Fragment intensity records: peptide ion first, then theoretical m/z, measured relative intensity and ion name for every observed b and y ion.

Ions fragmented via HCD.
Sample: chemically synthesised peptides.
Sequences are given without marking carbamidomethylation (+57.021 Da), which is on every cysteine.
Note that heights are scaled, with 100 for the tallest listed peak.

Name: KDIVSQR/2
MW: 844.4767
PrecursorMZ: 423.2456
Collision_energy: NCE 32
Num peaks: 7
175.119 78 y1+
244.129 9 b2+
303.178 10 y2+
390.210 29 y3+
489.278 43 y4+
602.362 58 y5+
717.389 100 y6+

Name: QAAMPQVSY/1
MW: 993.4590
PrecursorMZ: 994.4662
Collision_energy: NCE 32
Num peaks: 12
182.081 3 y1+
200.103 48 b2+
269.113 12 y2+
271.140 100 b3+
368.182 12 y3+
402.181 21 b4+
496.240 12 y4+
499.233 6 b5+
593.293 100 y5+
627.292 6 b6+
724.333 6 y6+
726.360 3 b7+

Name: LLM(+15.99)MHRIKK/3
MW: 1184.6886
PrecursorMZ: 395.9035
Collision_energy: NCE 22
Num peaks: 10
147.113 5 y1+
227.175 12 b2+
272.700 1 y4++
341.230 3 y5++
374.211 2 b3+
399.709 1 b6++
406.750 9 y6++
480.268 100 y7++
520.299 6 b8++
536.810 77 y8++